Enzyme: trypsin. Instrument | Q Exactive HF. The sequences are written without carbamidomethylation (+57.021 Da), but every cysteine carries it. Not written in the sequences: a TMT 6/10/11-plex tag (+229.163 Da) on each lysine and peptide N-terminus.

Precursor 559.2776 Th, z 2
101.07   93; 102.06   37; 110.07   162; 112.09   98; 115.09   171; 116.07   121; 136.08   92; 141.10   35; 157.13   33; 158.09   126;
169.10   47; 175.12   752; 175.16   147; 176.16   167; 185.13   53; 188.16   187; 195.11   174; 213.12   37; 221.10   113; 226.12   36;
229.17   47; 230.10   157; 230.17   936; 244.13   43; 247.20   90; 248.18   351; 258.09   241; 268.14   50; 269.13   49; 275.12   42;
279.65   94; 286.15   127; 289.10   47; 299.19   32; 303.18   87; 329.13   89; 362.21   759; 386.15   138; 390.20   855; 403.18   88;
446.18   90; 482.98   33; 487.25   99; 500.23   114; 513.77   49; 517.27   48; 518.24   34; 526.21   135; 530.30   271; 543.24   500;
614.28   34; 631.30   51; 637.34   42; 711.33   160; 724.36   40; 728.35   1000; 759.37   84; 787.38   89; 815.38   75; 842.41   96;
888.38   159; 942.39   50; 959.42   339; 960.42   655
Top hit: CPAPCQR
Posterior probability: 80%
Precursor neutral mass: 1116.541 Da
Peaks accounted for: 101.07 Imm-Q, 112.09 Imm-R-NH3, 141.10 internal PA-CO, 158.09 y1-NH3, 169.10 internal PA, 175.12 y1, 230.10 internal PC-CO, 230.17 whole tag, 258.09 internal PC, 286.15 y2-NH3, 289.10 internal CQ, 303.18 y2, 329.13 internal APC, 362.21 a1, 386.15 internal PCQ, 390.20 b1, 446.18 y3-NH3, 487.25 b2, 530.30 a3, 543.24 y4-NH3, 631.30 y5, 711.33 y6-NH3, 728.35 y6, 787.38 a5, 815.38 b5